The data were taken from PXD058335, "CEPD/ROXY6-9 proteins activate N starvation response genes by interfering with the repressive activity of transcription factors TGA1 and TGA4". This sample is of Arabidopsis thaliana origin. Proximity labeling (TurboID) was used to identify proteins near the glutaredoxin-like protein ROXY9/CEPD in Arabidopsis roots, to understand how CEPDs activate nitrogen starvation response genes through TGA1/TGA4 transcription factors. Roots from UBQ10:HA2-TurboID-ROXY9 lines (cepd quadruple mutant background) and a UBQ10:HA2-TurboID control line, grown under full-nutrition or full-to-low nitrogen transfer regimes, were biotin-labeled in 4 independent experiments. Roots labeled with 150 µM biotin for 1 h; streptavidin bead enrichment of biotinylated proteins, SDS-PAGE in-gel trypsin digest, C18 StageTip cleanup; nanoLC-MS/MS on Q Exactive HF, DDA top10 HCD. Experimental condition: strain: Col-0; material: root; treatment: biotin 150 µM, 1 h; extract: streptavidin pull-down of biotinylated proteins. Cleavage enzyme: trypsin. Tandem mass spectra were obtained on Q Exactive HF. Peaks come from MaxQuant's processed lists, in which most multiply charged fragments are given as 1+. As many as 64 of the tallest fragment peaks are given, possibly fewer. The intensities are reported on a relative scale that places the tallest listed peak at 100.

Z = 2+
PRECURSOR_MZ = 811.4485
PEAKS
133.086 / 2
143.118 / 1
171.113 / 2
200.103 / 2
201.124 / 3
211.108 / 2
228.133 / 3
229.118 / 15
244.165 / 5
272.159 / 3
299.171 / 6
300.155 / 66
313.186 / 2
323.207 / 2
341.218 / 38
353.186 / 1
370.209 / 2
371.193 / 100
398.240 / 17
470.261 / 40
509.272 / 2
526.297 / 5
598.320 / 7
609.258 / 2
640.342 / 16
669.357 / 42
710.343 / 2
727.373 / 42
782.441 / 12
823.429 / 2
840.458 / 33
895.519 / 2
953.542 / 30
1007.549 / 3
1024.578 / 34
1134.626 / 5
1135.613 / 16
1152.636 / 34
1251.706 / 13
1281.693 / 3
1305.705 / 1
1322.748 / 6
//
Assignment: (+27.99)-SLAAVQALLSNQGPPK
Match confidence: 90%
PTMs: formylation on the N-terminus
Elemental formula: C71H120N20O23
Calculated mass: 1620.8835 Da
Bond coverage: 13 of 15
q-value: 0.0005
Ions assigned:
371.19	b4
300.16	b3
727.37	y7
669.36	b7
470.26	b5
341.22	y3
1024.58	y10
1152.64	y11
840.46	y8
953.54	y9
398.24	y4
640.34	y6
1135.61	y11-17
229.12	b2
1251.71	y12
782.44	b8
598.32	b6
299.17	int AVQ
1322.75	y13
244.17	y2
526.30	y5
1134.63	y11-18
201.12	a2
272.16	a3
228.13	int VQ
1007.55	y10-17
509.27	y5-17
370.21	int AAVQ
211.11	b2-18
323.21	y3-18
313.19	int QAL
200.10	int QA
710.34	y7-17
823.43	y8-17
895.52	b9
171.11	int AV
1305.71	y13-17
143.12	int AV-28
353.19	b4-18